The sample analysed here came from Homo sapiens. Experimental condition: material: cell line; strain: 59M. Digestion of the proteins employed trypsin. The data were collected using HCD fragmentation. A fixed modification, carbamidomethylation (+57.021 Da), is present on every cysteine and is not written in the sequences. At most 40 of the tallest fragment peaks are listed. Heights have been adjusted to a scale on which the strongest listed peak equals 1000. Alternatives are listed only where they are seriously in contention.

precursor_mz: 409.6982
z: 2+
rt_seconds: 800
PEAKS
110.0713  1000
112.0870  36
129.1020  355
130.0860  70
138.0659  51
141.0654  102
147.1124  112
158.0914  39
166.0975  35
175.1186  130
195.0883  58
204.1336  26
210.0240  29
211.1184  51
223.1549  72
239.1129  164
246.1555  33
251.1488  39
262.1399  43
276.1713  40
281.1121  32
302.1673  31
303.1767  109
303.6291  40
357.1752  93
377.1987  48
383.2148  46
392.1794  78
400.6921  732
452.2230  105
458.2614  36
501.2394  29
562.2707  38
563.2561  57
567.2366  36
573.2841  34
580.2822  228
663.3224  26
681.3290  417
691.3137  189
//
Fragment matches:
175.1186,y1
452.2230,y4
580.2822,y5
681.3290,y6
239.1129,b2
158.0914,y1-NH3
563.2561,y5-NH3
663.3224,y6-H2O
211.1184,a2
400.6921,p-H2O++
110.0713,imm. H
112.0870,imm. R-NH3
Proposed sequence: HTQGYGR
Probability correct: 0.98
Other candidates: none
Elemental formula: C34H51N13O11 | Calculated monoisotopic mass: 817.3831 Da | Mass error: -1.5 ppm | Intensity explained: 61% | Cleavages seen: 4 of 6 | Source protein: LIX1-like protein (LIX1L, Q8IVB5) | Location: 91-97 | Protein's organism: Homo sapiens